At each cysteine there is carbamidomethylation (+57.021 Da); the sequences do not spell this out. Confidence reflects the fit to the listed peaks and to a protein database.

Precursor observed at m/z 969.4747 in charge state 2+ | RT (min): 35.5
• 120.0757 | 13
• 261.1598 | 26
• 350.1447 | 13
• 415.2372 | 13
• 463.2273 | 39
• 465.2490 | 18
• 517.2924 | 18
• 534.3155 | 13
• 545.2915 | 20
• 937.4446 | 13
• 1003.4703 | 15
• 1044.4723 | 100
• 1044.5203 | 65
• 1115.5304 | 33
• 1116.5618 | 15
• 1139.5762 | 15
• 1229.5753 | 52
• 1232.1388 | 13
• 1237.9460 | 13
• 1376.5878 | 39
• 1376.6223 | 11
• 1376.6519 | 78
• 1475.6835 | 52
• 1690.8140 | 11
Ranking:
1. LFMAVFNAPIECPICR | probable
PTMs: only the fixed ones
Formula: C87H136N22O22S3
Monoisotopic mass: 1936.9362 Da
Precursor mass error: -0.7 ppm
Cleavages seen: 7 of 15
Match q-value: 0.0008
Protein: C2 domain protein (T265_00960, A0A075A017)
Neutral mass: 1936.935 Da
Annotated peaks:
• 120.0757 | 13 <unassigned>
• 261.1598 | 26 <b2>
• 350.1447 | 13 <unassigned>
• 415.2372 | 13 <unassigned>
• 463.2273 | 39 <b4>
• 465.2490 | 18 <unassigned>
• 517.2924 | 18 <unassigned>
• 534.3155 | 13 <unassigned>
• 545.2915 | 20 <y4>
• 937.4446 | 13 <unassigned>
• 1003.4703 | 15 <unassigned>
• 1044.4723 | 100 <unassigned>
• 1044.5203 | 65 <y8>
• 1115.5304 | 33 <y9>
• 1116.5618 | 15 <unassigned>
• 1139.5762 | 15 <unassigned>
• 1229.5753 | 52 <y10>
• 1232.1388 | 13 <unassigned>
• 1237.9460 | 13 <unassigned>
• 1376.5878 | 39 <unassigned>
• 1376.6223 | 11 <unassigned>
• 1376.6519 | 78 <y11>
• 1475.6835 | 52 <y12>
• 1690.8140 | 11 <unassigned>

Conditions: Species sampled: Opisthorchis viverrini. The sample: material: 120k extracellular vesicles from adult worm excretory/secretory products; medium: RPMI 1640 with 1% glucose; extract: intravesicular cargo proteins (sonication release); fraction: gel slice 5. Enzymatic digestion was performed using trypsin. Acquired on TripleTOF 6600.